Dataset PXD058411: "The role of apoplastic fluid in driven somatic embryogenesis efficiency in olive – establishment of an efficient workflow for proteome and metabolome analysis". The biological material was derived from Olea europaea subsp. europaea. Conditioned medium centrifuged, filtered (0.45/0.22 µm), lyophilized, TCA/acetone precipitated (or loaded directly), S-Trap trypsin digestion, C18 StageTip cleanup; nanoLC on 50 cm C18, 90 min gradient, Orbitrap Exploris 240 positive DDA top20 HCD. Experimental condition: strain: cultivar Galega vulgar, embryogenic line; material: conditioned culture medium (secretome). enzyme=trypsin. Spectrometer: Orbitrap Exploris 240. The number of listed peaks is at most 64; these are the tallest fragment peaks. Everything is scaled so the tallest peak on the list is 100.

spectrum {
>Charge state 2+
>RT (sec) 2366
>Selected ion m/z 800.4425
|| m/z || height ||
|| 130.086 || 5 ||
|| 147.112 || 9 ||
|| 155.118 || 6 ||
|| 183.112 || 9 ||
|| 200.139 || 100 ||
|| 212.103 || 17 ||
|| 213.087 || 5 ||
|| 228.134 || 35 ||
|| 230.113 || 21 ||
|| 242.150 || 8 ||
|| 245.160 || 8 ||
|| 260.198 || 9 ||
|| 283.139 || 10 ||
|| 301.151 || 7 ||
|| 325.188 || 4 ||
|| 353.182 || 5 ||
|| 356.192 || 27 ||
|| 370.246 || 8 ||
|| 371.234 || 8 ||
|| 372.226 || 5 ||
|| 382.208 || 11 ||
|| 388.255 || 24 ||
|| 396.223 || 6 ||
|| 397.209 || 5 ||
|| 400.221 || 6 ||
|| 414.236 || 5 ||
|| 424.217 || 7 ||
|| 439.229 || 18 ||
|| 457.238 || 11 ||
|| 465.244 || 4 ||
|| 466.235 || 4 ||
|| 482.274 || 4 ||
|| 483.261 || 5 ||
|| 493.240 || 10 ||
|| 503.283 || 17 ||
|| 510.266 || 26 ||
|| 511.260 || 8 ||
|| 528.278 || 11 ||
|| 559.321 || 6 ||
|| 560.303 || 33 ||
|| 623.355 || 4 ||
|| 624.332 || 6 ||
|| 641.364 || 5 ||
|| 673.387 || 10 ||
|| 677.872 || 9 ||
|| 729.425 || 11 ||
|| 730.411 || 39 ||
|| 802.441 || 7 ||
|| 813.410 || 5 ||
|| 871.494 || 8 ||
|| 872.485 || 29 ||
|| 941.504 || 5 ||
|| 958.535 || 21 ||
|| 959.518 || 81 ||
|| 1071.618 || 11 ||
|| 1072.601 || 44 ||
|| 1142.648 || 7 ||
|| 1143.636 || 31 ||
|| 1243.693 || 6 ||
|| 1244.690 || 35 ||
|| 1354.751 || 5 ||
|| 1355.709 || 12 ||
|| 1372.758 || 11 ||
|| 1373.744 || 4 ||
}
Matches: {"NIQTAISAAGLGN[Deamidated]QIK": "99%"}
Calculated monoisotopic mass: 1598.8628 Da
Precursor mass error: +4.8 ppm
Bonds covered: 13 of 15
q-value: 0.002
Observed mass: 1598.870 Da
Stretches of unproven order: N1-I2
Peak identities: a2 at 200.139, y10 at 959.518, y11 at 1072.601, y7 at 730.411, y13 at 1244.690, b2 at 228.134, y5 at 560.303, y12 at 1143.636, y9 at 872.485, b3 at 356.192, b5-H2O at 510.266, y3 at 388.255, internal QT at 230.113, b4-H2O at 439.229, y4 at 503.283, internal QT-H2O at 212.103, y14-NH3 at 1355.709, b4 at 457.238, y14 at 1372.758, b5 at 528.278, y6 at 673.387, internal QTA-H2O at 283.139, y14-H2O++ at 677.872, y1 at 147.112, y2 at 260.198, y3-NH3 at 371.234, y3-H2O at 370.246, internal IQ at 242.150, internal QTA at 301.151, b6-NH3 at 624.332, y10-H2O at 941.504, y14-H2O at 1354.751, b6 at 641.364, internal IQTA at 414.236, y1-NH3 at 130.086, b6-H2O at 623.355